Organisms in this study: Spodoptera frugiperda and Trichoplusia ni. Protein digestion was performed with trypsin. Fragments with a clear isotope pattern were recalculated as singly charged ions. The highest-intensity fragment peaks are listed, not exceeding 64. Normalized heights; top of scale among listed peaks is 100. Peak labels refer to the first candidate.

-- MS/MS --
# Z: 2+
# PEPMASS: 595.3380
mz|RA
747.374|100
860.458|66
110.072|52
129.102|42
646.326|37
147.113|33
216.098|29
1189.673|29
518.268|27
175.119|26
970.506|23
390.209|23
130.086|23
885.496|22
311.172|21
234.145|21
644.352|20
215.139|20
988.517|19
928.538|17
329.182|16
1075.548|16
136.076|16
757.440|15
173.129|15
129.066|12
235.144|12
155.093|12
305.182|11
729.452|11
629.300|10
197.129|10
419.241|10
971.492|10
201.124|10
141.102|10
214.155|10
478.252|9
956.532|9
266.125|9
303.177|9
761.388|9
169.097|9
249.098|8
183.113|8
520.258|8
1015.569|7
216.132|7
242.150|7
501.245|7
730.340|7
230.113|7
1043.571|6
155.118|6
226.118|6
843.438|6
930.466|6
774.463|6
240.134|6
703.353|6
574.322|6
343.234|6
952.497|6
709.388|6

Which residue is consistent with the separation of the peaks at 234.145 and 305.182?
The step is 71.037; alanine (A) has residue mass 71.037 and matches it.

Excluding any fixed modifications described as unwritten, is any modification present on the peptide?
No, none to report.

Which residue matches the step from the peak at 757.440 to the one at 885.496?
The spacing comes out at 128.056. That corresponds to glutamine (Q), residue mass 128.059.

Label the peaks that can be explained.
y1-H2O 129.102 | y1-NH3 130.086 | Y immonium 136.076 | y1 147.113 | y2-H2O 216.132 | y2 234.145 | a2 235.144 | y3 305.182 | y6-NH3 2+ 329.182 | b3 419.241 | b5 644.352 | b6 757.440 | b7 885.496 | a8 928.538 | b8 956.532 | a9 1015.569 | b9 1043.571 | precursor 1189.673

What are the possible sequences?
YVRPQIQASK, 0.99

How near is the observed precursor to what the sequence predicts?
Taking 595.3380 as the calculated m/z, the error equals 0.0 ppm.

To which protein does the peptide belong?
SFRICE_003148 (SFRICE_003148, A0A2H1W287, Spodoptera frugiperda), residues 90 to 99.

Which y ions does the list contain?
y1, y2 and y3.

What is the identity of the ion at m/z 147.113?
The peak at m/z 147.113 is y1: the last residue (K), charge 1+.